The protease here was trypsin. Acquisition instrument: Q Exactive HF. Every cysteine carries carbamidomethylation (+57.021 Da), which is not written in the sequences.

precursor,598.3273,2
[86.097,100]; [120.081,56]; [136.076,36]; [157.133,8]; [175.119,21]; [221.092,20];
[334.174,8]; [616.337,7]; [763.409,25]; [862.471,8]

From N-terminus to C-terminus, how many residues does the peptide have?
Its length is 10 residues.

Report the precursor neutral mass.
The neutral mass is 1194.640 Da, from (m/z − 1.00728) × 2.

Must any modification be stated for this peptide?
Modifications to report: none.

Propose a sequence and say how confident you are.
{"YGLVFEQIAR": "99%"}

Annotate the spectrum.
ion	m/z
imm(L/I)	86.10
imm(F)	120.08
imm(Y)	136.08
y6	763.41
y1	175.12
b2	221.09
b3	334.17
y7	862.47
y5	616.34

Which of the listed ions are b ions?
b2 and b3.

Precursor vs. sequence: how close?
The m/z should be 598.3271 in theory, so the error is +0.3 ppm.

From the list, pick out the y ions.
y1, y5, y6 and y7.